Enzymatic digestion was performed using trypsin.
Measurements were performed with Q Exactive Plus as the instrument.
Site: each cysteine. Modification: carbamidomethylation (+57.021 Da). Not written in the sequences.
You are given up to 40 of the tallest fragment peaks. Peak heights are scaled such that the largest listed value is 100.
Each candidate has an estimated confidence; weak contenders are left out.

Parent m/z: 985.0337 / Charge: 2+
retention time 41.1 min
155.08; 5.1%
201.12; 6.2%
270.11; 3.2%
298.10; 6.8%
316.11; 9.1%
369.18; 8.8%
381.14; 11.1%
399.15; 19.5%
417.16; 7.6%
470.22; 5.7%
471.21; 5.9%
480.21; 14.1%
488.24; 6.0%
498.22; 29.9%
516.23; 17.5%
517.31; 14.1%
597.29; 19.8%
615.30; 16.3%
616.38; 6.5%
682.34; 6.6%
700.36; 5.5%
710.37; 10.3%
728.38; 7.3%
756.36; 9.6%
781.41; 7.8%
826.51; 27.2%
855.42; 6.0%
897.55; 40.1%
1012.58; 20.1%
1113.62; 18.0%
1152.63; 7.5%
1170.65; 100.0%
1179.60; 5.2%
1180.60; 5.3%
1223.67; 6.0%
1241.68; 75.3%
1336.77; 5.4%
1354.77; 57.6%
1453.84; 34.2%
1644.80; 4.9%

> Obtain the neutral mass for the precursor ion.
It comes to 1968.053 Da, via (m/z − 1.00728) × 2.

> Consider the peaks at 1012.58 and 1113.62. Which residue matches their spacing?
Difference 101.04, in line with threonine (T) (residue mass 101.05).

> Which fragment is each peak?
517.31 y4 | 616.38 y5 +V | 826.51 y7 +PI | 897.55 y8 +A | 1012.58 y9 +D | 1113.62 y10 +T | 1170.65 y11 +G | 1241.68 y12 +A | 1354.77 y13 +L | 1453.84 y14 +V | 316.11 b3 +EGE | 417.16 b4 +T | 516.23 b5 +V | 615.30 b6 +V | 728.38 b7 +L | 1152.63 y11-H2O | 1223.67 y12-H2O | 1336.77 y13-H2O | 298.10 b3-H2O | 399.15 b4-H2O | 498.22 b5-H2O | 597.29 b6-H2O | 710.37 b7-H2O | 781.41 b8-H2O | 488.24 a5 | 201.12 int TV

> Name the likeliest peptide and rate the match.
1. EGETVVLAGTDAPIVTQIR	99%